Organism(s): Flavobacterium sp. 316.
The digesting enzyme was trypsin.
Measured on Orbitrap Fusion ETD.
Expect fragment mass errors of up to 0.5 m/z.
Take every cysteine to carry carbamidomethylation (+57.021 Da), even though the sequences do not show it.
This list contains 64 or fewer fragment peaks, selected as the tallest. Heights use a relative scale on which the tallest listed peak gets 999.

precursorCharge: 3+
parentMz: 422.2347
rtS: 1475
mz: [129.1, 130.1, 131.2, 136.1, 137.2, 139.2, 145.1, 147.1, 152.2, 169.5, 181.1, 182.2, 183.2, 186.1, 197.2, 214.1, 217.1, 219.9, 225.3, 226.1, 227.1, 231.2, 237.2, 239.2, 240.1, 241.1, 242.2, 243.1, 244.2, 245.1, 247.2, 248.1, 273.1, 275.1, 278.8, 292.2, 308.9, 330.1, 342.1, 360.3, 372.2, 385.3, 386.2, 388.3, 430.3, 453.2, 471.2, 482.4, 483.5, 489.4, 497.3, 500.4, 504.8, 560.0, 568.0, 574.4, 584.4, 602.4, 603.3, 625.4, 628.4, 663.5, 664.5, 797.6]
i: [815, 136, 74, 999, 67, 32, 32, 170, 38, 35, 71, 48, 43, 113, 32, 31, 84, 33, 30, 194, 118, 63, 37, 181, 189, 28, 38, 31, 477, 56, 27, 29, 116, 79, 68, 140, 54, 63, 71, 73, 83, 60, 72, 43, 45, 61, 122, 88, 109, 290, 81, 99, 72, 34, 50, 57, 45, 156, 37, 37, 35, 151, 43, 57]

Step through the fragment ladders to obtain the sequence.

The precursor appears at m/z 422.2347 with charge 3+; its neutral mass is 1263.682 Da.

The y series goes from the C-terminus, and its starting value is water plus a proton (19.018):
y1 147.1: +128.1 = K/Q
y2 244.2: +97.1 = P
y3 372.2: +128.0 = K/Q
y4 500.4: +128.2 = K/Q
y5 663.5: +163.1 = Y
Remaining mass between the last y ion and MH+: 601.2 = a gap of unknown composition

b series (read from the N-terminus; start 1.007, a proton):
b2 145.1: +144.1 = a gap (could be G + S, in either order)
b3 273.1: +128.0 = K/Q
b4 360.3: +87.2 = S
b5 489.4: +129.1 = E
b6 602.4: +113.0 = L/I

These steps get as far as [144.1](K/Q)SELY(K/Q)(K/Q)P(K/Q), leaving the gaps open. L stands for leucine or isoleucine, which have the same mass.

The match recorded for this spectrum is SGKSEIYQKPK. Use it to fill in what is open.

144.1: SG, 144.053 by calculation
Calculated mass 1263.682 Da; observed 1263.682 Da.

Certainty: 99%
Peaks accounted for: 147.1 = y_1, 244.2 = y_2, 372.2 = y_3, 500.4 = y_4, 663.5 = y_5, 497.3 = y_8^2, 145.1 = b_2, 273.1 = b_3, 360.3 = b_4, 489.4 = b_5, 602.4 = b_6, 560.0 = b_10^2, 129.1 = y_1-18, 226.1 = y_2-18, 482.4 = y_4-18, 483.5 = y_4-17, 136.1 = immonium Y, 603.3 = b_6 M+1, 664.5 = y_5 M+1